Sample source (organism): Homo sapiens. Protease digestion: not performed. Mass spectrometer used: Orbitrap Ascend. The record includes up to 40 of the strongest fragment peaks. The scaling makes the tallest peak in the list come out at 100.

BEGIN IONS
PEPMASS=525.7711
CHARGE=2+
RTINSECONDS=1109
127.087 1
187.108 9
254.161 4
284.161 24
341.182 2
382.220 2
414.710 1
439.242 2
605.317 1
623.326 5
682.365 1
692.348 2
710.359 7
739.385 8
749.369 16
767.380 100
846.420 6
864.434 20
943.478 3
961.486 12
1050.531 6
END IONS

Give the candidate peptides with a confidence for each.
QPRAGEAGPPA
Reliability: almost certain

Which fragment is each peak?
y2 187.108, y3 284.161, y4 341.182, b3 382.220, b7 710.359, b8 767.380, b9 864.434, b10 961.486, b7-H2O 692.348, b8-H2O 749.369, b9-H2O 846.420, b10-H2O 943.478, a7 682.365, a8 739.385, precursor 1050.531, int(PR) 254.161